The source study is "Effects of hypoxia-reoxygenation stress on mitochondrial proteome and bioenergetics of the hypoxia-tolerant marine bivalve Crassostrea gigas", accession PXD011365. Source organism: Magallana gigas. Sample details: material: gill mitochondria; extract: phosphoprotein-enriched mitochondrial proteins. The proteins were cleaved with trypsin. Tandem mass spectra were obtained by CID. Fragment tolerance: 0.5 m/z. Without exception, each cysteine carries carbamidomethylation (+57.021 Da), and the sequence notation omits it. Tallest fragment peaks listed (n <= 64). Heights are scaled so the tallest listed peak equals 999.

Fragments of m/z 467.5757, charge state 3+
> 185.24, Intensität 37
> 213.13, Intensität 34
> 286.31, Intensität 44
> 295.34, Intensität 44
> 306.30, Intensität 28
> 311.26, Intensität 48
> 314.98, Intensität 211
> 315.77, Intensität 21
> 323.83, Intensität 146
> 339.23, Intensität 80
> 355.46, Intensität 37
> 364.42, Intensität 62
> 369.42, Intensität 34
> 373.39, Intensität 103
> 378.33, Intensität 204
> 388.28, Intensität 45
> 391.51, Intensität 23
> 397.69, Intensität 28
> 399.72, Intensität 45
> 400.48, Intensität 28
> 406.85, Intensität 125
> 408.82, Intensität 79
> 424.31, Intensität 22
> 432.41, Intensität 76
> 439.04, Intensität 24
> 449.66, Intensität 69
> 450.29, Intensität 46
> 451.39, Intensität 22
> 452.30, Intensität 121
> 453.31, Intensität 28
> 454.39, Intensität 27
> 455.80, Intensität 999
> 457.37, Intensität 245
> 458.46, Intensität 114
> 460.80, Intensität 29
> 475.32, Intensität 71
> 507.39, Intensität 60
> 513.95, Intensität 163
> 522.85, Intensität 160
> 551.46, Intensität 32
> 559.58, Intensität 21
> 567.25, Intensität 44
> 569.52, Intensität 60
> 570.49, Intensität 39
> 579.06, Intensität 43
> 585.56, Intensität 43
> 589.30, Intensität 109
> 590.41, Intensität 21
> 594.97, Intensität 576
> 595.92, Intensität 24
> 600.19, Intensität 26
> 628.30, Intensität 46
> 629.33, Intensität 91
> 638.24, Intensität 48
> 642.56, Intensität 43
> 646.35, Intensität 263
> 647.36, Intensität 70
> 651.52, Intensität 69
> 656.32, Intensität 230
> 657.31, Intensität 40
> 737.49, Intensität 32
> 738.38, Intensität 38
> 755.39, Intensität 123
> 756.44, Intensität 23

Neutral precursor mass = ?
That works out to 1399.705 Da: (m/z − 1.00728) × 3.

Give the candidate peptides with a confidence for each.
1. ENILDAVGNSNVR 99%

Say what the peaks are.
323.83 y6^2 | 373.39 y7^2 | 378.33 b7^2 | 388.28 y3 | 406.85 b8^2 | 452.30 b4-18 | 457.37 y9-18^2 or y4-18 | 475.32 y4 | 513.95 y10-18^2 | 522.85 y10^2 | 567.25 b5-18 | 589.30 y5 | 590.41 y5+i | 629.33 y6-17 | 646.35 y6 | 647.36 y6+i | 656.32 b6 | 657.31 b6+i | 755.39 b7 | 756.44 b7+i

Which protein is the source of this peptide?
LRAT domain-containing protein (A0A8W8NW02), residues 95 to 107.

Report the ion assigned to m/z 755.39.
At m/z 755.39: b7, corresponding to the first 7 residues (ENILDAV), charge 1+.